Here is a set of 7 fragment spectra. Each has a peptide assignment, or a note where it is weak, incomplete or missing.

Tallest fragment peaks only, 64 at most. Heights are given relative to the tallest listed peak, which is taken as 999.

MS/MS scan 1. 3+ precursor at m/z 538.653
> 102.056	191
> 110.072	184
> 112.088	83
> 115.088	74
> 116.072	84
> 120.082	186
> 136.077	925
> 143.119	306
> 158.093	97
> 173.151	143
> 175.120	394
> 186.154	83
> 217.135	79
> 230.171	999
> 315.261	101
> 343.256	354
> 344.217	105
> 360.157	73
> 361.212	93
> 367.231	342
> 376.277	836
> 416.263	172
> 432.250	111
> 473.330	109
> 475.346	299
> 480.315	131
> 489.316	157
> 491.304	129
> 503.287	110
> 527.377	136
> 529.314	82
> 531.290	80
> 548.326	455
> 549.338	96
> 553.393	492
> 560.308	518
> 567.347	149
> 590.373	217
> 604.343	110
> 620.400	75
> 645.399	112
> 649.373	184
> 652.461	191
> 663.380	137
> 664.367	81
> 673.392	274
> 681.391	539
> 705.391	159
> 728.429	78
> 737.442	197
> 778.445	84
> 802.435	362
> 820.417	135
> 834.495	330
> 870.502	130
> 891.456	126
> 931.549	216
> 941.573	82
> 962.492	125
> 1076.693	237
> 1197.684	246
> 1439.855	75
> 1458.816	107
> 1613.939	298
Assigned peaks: 175.120 -> y1 +R, 416.263 -> y4 +AIG, 531.290 -> y5 +D, 728.429 -> b4, 870.502 -> b6 +AA, 1197.684 -> b9 +VID, 158.093 -> y1-NH3, 102.056 -> immonium E, 112.088 -> immonium R-NH3, 230.171 -> whole tag
First choice: [TMT6plex]-VRNEAAVIDAIGR selected as M+1 (45%)

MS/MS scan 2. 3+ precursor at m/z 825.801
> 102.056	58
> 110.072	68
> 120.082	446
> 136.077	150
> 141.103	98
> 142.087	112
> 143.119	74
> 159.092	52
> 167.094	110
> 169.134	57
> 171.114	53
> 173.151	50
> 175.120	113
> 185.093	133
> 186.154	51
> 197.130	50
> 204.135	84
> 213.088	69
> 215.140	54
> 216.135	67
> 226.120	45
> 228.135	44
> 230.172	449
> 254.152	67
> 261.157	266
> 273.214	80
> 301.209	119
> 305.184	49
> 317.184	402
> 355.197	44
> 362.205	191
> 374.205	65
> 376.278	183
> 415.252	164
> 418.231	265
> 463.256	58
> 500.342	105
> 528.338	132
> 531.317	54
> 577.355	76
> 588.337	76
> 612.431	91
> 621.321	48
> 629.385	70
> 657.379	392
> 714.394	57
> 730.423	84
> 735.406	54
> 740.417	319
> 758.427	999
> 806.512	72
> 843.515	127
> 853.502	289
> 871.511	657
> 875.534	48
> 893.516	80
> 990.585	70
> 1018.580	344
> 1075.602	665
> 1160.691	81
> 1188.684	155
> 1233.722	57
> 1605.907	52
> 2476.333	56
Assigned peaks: 376.278 -> y1 +K[TMT6plex], 893.516 -> y6, 612.431 -> b4, 806.512 -> b5 +H[Carbamidomethyl], 735.406 -> b12++, 875.534 -> b6-H2O, 1233.722 -> b10-H2O, 102.056 -> immonium E, 110.072 -> immonium H, 230.172 -> whole tag
First choice: [TMT6plex]-VGILH[Carbamidomethyl]SLSGTM[Oxidation]AISETSLK[TMT6plex] (40%)

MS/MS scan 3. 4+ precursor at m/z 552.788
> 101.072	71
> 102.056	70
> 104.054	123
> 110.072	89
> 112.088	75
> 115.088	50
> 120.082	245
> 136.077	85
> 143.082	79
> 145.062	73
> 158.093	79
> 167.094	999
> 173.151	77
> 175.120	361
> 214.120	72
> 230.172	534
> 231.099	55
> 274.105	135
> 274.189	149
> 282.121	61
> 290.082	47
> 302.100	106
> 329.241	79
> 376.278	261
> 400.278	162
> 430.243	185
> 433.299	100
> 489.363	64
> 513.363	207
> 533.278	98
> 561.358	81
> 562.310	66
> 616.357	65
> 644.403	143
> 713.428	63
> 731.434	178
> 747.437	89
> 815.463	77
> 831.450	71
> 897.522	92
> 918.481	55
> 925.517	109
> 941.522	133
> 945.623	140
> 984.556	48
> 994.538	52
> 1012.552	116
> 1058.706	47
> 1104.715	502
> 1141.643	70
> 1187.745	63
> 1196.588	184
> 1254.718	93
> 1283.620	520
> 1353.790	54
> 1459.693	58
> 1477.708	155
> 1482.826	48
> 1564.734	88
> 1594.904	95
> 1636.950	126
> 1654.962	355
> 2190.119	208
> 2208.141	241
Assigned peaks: 175.120 -> y1 +R, 430.243 -> y4 +PSA, 918.481 -> y9, 533.278 -> y10++ +F, 1196.588 -> y11 +M, 1283.620 -> y12 +S, 1477.708 -> y13 +H[Carbamidomethyl], 1564.734 -> y14 +S, 329.241 -> b1 +[TMT6plex]-V, 400.278 -> b2 +A, 513.363 -> b3 +L, 644.403 -> b4 +M, 731.434 -> b5 +S, 925.517 -> b6 +H[Carbamidomethyl], 1012.552 -> b7 +S, 158.093 -> y1-NH3, 1459.693 -> y13-H2O, 713.428 -> b5-H2O, 994.538 -> b7-H2O, 897.522 -> a6, 984.556 -> a7, 2208.141 -> parent, 104.054 -> immonium M, 110.072 -> immonium H, 112.088 -> immonium R-NH3, 120.082 -> immonium F, 230.172 -> whole tag
First choice: [TMT6plex]-VALMSH[Carbamidomethyl]SMFGSSTRPSAR (90%)
Explained intensity: 47%
Order not fixed by the main ion series: G10-R14, P15-A17

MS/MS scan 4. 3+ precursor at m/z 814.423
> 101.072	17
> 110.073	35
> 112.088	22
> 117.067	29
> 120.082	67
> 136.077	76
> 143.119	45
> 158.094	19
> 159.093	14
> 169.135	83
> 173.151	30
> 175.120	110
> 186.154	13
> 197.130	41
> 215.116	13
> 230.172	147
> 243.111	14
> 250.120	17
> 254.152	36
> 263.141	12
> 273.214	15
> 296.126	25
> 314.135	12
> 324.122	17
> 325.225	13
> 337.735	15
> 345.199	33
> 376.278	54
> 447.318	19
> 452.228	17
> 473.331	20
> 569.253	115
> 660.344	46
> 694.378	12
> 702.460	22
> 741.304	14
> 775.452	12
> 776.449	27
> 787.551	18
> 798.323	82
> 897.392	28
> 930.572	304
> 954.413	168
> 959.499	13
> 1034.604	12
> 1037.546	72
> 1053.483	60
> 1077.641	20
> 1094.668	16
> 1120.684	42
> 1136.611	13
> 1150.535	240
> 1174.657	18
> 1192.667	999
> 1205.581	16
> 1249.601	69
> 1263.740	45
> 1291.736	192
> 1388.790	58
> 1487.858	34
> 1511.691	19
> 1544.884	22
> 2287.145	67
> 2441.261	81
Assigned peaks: 175.120 -> y1 +R, 569.253 -> y4 +C[Carbamidomethyl]YA, 741.304 -> y6 +GD, 798.323 -> y7 +G, 897.392 -> y8 +V, 954.413 -> y9 +G, 1053.483 -> y10 +V, 1150.535 -> y11 +P, 1249.601 -> y12 +V, 1511.691 -> y14 +FD, 345.199 -> b1 +[TMT6plex]-D, 702.460 -> b2 +K[TMT6plex], 930.572 -> b4 +LD, 1077.641 -> b5 +F, 1192.667 -> b6 +D, 1291.736 -> b7 +V, 1388.790 -> b8 +P, 1487.858 -> b9 +V, 1544.884 -> b10 +G, 158.094 -> y1-NH3, 1174.657 -> b6-H2O, 787.551 -> a3, 1263.740 -> a7, 2441.261 -> parent, 169.135 -> internal VP-CO, 197.130 -> internal VP, 254.152 -> internal PVG, 112.088 -> immonium R-NH3, 120.082 -> immonium F, 136.077 -> immonium Y, 230.172 -> whole tag
First choice: [TMT6plex]-DK[TMT6plex]LDFDVPVGVGGDC[Carbamidomethyl]YAR (99%)
Explained intensity: 80%
Peptide ends: one end was not made by the enzyme
Order not fixed by the main ion series: L3-D4, G13-D14, C15-A17

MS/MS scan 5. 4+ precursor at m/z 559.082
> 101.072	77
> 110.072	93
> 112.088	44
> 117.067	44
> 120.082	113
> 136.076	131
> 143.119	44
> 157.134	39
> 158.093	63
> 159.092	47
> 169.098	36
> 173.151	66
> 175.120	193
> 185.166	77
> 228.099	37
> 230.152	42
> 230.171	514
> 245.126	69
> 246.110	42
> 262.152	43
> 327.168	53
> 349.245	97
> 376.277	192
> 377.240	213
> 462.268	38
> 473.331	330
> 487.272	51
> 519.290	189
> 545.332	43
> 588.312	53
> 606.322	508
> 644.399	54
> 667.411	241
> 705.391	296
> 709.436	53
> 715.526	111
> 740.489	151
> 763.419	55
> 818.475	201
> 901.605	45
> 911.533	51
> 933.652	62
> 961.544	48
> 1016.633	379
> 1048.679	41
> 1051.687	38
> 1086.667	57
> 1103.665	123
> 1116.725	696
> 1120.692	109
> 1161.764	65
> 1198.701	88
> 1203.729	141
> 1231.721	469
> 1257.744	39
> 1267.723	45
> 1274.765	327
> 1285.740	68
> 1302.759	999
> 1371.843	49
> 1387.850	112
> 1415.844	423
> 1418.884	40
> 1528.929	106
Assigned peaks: 175.120 -> y1 +R, 262.152 -> y2 +S, 462.268 -> y4 +TV, 519.290 -> y5 +G, 606.322 -> y6 +S, 705.391 -> y7 +V, 818.475 -> y8 +L, 715.526 -> b2 +K[TMT6plex]K[TMT6plex], 901.605 -> b3 +W, 1016.633 -> b4 +D, 1103.665 -> b5 +S, 1231.721 -> b6 +Q, 1302.759 -> b7 +A, 1415.844 -> b8 +I, 1528.929 -> b9 +L, 158.093 -> y1-NH3, 245.126 -> y2-NH3, 588.312 -> y6-H2O, 1285.740 -> b7-NH3, 1203.729 -> a6, 1274.765 -> a7, 1387.850 -> a8, 228.099 -> internal SGT-H2O, 246.110 -> internal SGT, 101.072 -> immonium Q, 112.088 -> immonium R-NH3, 159.092 -> immonium W, 230.171 -> whole tag
First choice: K[TMT6plex]K[TMT6plex]WDSQAILVSGTVSR (99%)
Explained intensity: 61%
Order not fixed by the main ion series: T13-V14

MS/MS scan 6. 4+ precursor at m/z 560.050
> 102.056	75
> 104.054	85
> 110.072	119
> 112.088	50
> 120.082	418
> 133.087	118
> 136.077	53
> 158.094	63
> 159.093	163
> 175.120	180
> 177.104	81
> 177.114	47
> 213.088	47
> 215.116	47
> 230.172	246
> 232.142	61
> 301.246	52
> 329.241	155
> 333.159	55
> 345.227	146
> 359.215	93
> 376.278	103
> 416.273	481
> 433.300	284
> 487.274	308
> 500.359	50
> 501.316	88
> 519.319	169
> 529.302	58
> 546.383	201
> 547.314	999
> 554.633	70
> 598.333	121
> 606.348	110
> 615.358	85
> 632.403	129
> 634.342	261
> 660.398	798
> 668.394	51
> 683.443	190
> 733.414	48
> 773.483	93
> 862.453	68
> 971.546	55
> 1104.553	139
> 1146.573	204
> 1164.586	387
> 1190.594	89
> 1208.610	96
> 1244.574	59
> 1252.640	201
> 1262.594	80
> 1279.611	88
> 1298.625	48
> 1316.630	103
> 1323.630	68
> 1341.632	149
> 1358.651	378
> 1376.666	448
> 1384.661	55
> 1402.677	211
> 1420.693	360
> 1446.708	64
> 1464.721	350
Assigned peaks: 376.278 -> y1 +K[TMT6plex], 433.300 -> y2 +G, 546.383 -> y3 +L, 683.443 -> y4 +H, 359.215 -> b1 +[TMT6plex]-E, 487.274 -> b2 +Q, 634.342 -> b3 +F, 733.414 -> b4 +V, 862.453 -> b5 +E, 416.273 -> y2-NH3, 606.348 -> a3, 102.056 -> immonium E, 110.072 -> immonium H, 120.082 -> immonium F, 159.093 -> immonium W, 230.172 -> whole tag
First choice: [TMT6plex]-EQFVEWFDLEHLGK[TMT6plex] selected as M+2 (90%)
Explained intensity: 29%
Order not fixed by the main ion series: W6-E10

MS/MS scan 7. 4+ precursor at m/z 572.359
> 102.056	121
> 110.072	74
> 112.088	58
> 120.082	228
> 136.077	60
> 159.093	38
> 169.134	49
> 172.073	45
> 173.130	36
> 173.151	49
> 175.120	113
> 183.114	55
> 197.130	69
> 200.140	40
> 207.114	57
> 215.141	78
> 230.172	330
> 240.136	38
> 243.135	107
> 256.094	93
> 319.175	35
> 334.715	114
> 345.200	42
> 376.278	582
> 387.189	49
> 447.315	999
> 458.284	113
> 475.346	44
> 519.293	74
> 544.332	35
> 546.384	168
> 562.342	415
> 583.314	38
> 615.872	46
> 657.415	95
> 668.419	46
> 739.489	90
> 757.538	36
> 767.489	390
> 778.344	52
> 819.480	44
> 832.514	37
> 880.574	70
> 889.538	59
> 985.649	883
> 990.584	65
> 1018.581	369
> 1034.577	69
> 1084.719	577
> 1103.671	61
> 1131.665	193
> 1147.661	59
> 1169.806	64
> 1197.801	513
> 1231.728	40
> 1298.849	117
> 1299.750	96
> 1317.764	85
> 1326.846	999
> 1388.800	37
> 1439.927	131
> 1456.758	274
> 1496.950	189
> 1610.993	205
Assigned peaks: 376.278 -> y1 +K[TMT6plex], 447.315 -> y2 +A, 562.342 -> y3 +D, 757.538 -> b3 +[TMT6plex]-LGK[TMT6plex], 985.649 -> b5 +LD, 1084.719 -> b6 +V, 1197.801 -> b7 +L, 1326.846 -> b8 +E, 1439.927 -> b9 +L, 1496.950 -> b10 +G, 1610.993 -> b11 +N, 544.332 -> y3-H2O, 657.415 -> y4-H2O, 1169.806 -> a7, 1298.849 -> a8, 172.073 -> internal GN, 215.141 -> internal LE-CO, 243.135 -> internal LE, 102.056 -> immonium E, 230.172 -> whole tag
First choice: [TMT6plex]-LGK[TMT6plex]LDVLELGNLDAK[TMT6plex] selected as M+1 (99%)
Explained intensity: 62%
Order not fixed by the main ion series: L1-K3, L4-D5

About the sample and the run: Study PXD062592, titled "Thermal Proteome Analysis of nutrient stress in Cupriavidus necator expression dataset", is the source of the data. Derived from Cupriavidus necator H16. For digestion, trypsin was used. Data acquired on Q Exactive. Multiply charged fragments may be listed at their singly charged m/z, since the data were charge-deconvoluted.